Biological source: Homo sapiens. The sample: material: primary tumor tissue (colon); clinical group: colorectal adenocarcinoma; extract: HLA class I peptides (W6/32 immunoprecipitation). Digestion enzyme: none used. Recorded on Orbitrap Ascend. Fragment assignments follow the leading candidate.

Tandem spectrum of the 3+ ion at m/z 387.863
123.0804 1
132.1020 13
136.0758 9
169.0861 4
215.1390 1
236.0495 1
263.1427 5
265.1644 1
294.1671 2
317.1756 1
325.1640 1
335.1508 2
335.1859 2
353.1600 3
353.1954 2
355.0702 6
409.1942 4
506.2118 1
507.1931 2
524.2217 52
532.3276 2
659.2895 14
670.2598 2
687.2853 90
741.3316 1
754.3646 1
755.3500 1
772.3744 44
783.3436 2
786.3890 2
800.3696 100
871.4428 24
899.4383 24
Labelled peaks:
mz,ion
132.10,y1
263.14,y2
294.17,b2
409.19,b3
524.22,b4
687.29,b5
800.37,b6
899.44,b7
506.21,b4-H2O
507.19,b4-NH3
670.26,b5-NH3
783.34,b6-NH3
659.29,a5
772.37,a6
871.44,a7
136.08,Y immonium
Rank 1: RHDDYLVML
Certainty: almost certain, 99%
Could also be: nothing close
Modified residues: none; Formula: C51H80N14O15S; Calculated mass: 1160.5648 Da; Share of listed intensity explained: 92%; Residues whose order the peaks leave open: R1-H2